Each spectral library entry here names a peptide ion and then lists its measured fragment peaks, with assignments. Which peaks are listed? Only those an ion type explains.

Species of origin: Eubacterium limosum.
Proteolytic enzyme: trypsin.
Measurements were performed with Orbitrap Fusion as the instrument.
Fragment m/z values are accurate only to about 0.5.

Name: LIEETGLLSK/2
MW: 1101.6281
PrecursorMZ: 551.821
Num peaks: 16
199.17 25 a2
227.14 22 b2
234.15 5 y2
347.21 7 y3
356.30 4 b3
485.37 5 b4
517.29 15 y5
542.67 19 precursor-H2O^2+
586.36 5 b5
618.44 8 y6
747.44 14 y7
748.41 5 y7 13C
869.55 6 b8
876.54 100 y8
877.46 36 y8 13C
989.66 3 y9
Est. probability: 99%

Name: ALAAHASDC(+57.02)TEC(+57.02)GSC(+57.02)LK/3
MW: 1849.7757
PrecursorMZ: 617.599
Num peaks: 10
420.24 4 y3
555.37 17 b11-H2O^2+
564.67 100 b11^2+
644.48 9 b12^2+
724.31 23 y6
725.31 10 y6 13C
834.11 19 y15^2+
853.07 19 b16^2+
897.48 4 b9
998.61 2 b10
Est. probability: 99%

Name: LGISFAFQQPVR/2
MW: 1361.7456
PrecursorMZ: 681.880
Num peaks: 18
353.31 20 y3-H2O or b4-H2O
371.21 100 b4 or y3
499.37 55 y4
500.45 18 y4 13C
518.39 36 b5
597.05 18 y10^2+
625.30 24 y11^2+
627.32 62 y5
736.41 26 b7
774.48 89 y6
775.57 42 y6 13C
845.48 64 y7
864.45 19 b8
992.57 74 y8
993.58 54 y8 13C
1079.63 23 y9
1188.80 28 b11
1189.66 23 b11 13C
Est. probability: 99%